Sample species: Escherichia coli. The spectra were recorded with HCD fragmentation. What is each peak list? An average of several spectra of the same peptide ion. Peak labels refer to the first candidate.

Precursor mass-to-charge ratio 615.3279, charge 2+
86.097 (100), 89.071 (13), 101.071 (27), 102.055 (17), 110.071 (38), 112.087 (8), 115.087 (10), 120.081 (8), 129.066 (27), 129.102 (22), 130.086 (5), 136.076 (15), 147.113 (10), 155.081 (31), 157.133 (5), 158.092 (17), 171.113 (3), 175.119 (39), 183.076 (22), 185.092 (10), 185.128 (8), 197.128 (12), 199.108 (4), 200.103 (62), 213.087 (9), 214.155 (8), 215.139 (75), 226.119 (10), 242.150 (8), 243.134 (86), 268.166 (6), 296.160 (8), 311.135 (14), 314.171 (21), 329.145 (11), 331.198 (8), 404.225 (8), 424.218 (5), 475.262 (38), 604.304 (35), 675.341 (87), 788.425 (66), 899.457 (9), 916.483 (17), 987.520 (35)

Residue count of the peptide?
11 residues long.

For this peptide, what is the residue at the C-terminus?
It is arginine (R).

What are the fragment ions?
175.12: y_1 +R, 404.23: y_3 +QT, 475.26: y_4 +A, 604.30: y_5 +E, 675.34: y_6 +A, 788.43: y_7 +L, 916.48: y_8 +Q, 987.52: y_9 +A, 243.13: b_2 +LE, 314.17: b_3 +A, 158.09: y_1-NH3, 899.46: y_8-NH3, 296.16: b_3-H2O, 424.22: b_4-H2O, 215.14: a_2, 157.13: LA-CO internal, 185.13: LA internal, 200.10: AQ internal, 214.16: QL-CO internal, 242.15: QL internal, 311.14: EAQ-H2O internal, 329.15: EAQ internal, 86.10: Imm-L/I, 101.07: Imm-Q, 102.06: Imm-E, 112.09: Imm-R-NH3

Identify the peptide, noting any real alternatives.
LEAQLAEAQTR
Est. probability: 0.99

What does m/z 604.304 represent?
Peak at m/z 604.304, assigned y_5: the last 5 residues (EAQTR), charge 1+.

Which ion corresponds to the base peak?
m/z 86.097 is labelled Imm-L/I, which refers to the immonium ion of leucine or isoleucine.

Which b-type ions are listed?
b2 and b3.